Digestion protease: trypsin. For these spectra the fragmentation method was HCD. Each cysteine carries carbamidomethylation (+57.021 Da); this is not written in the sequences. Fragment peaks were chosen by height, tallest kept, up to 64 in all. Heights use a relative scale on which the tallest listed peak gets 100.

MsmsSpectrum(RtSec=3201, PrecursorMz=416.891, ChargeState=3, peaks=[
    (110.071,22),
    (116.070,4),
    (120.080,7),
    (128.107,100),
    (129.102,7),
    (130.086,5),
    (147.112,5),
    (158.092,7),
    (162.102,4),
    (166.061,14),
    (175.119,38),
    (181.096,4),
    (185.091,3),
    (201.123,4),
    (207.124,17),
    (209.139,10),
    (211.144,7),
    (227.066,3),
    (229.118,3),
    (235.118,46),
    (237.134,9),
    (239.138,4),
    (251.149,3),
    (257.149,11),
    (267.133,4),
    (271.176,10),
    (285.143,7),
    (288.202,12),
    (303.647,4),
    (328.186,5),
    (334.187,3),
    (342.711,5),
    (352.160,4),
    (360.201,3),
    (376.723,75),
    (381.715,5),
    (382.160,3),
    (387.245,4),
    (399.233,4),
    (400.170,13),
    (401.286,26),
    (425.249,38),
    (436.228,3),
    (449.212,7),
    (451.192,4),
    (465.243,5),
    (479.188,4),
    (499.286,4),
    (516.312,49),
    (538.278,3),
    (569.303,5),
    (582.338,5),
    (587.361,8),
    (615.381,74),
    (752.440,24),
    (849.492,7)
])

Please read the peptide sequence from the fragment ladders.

The precursor's neutral mass is 1247.651 Da, given m/z 416.891 and charge 3+.

y series, read from the C-terminus, beginning at water plus a proton (19.018):
y1 175.119: +156.101 = R
y2 288.202: +113.083 = L/I
y3 401.286: +113.084 = L/I
y4 516.312: +115.026 = D
y5 615.381: +99.069 = V
y6 752.440: +137.059 = H
y7 849.492: +97.052 = P
From the end of the y ladder to the whole peptide (MH+): 399.17 = unidentified residues

From a start of one proton (1.007), the b ions read from the N-terminal end:
b2 285.143: +284.136 = possibly F + H (order not shown)
b3 400.170: +115.027 = D

Sequence with mass gaps: <284.136>DPHVDLLR. Any L could be I.

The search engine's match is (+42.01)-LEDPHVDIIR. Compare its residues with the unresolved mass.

284.136 Da is (+42.01)-LE, whose residues add up to 284.137.
Total: 1247.651 Da calculated, 1247.651 Da from the precursor.

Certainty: 0.99
Marked peaks: 175.119 [y1]; 288.202 [y2]; 401.286 [y3]; 516.312 [y4]; 615.381 [y5]; 752.440 [y6]; 376.723 [y6^2]; 849.492 [y7]; 425.249 [y7^2]; 285.143 [b2]; 400.170 [b3]; 158.092 [y1-NH3]; 271.176 [y2-NH3]; 499.286 [y4-NH3]; 538.278 [y9-H2O^2]; 267.133 [b2-H2O]; 382.160 [b3-H2O]; 128.107 [a1]; 257.149 [a2]; 201.123 [int. DI-CO]; 207.124 [int. PH-CO]; 209.139 [int. HV-CO]; 229.118 [int. DI]; 235.118 [int. PH]; 237.134 [int. HV]; 328.186 [int. VDI]; 334.187 [int. PHV]; 352.160 [int. HVD]; 449.212 [int. DPHV]; 465.243 [int. HVDI]; 479.188 [int. EDPH]; 110.071 [Imm-H]